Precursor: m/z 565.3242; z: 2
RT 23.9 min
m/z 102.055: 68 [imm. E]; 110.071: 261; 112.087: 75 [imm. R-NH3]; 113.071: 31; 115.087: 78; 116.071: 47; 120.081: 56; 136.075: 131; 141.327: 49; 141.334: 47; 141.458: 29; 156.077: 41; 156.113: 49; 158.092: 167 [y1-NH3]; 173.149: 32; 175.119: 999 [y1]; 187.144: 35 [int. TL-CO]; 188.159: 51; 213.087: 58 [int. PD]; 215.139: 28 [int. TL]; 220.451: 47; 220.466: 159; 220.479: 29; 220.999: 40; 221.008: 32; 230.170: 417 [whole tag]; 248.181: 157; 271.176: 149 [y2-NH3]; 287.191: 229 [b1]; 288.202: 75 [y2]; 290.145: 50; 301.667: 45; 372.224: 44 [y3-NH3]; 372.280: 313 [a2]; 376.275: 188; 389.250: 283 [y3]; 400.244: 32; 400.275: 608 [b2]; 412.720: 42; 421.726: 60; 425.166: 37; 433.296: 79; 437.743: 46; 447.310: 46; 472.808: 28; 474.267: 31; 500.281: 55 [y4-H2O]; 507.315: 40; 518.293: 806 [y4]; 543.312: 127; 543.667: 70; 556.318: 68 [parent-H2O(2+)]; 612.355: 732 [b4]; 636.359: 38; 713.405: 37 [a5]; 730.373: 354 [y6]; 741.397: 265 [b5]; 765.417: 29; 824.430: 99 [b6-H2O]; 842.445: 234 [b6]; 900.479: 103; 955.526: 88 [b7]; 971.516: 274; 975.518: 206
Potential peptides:
1. [+229.1629]-GIPDETLR | 99%
Chemical formula: C46[13C]4H85N12[15N]O16
Theoretical neutral mass: 1128.6342 Da
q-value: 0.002
Protein: HD family phosphohydrolase (DQK91_03820, A0A6P1ZL16)
Species: Oceanidesulfovibrio marinus
Measured neutral mass: 1128.634 Da
Residues whose order the peaks leave open: P3-D4

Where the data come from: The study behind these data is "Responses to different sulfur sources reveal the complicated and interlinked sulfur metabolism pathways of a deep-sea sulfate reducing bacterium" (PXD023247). Sample origin: Oceanidesulfovibrio marinus. Conditions of this sample: run type: fraction series; strain: CS1; material: cells. Enzymatic digestion was performed using trypsin. The spectra come from Q Exactive Plus, and fragmentation was by HCD.